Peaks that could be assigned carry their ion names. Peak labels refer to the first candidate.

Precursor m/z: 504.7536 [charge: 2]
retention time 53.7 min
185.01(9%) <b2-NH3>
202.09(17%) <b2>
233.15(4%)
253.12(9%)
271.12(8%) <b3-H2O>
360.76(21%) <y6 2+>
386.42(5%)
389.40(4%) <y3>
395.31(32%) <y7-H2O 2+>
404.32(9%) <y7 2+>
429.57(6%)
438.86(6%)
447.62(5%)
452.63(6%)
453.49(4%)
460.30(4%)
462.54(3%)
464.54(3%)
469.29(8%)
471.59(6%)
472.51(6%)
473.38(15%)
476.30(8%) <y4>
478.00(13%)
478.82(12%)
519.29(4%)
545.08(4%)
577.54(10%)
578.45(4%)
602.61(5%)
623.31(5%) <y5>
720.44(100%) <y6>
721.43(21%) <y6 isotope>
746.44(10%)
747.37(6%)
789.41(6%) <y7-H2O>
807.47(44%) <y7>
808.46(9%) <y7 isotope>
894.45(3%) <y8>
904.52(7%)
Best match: NSSPFSLEK
How sure: 0.99
PTMs: none | Elemental formula: C44H69N11O16 | Intensity explained: 64% | Bond coverage: 6 of 8 | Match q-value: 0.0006 | Source protein: Uncharacterized protein (mhp108, Q601U3) | Residues: 872-880 | Protein's organism: Mesomycoplasma hyopneumoniae | Precursor neutral mass: 1007.493 Da

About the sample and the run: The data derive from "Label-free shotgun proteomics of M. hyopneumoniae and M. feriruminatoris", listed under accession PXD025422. Species in the dataset: Mesomycoplasma hyopneumoniae 232 and Mycoplasma feriruminatoris. Recorded for this sample: strain: 232; material: cells; medium: Hayflick medium without glucose with 0.5% sodium pyruvate; time: 48 h growth. Proteins were cut into peptides with trypsin. How were the spectra acquired? On LTQ Orbitrap Velos, using CID. The fragment scans are low resolution (about ±0.5 m/z).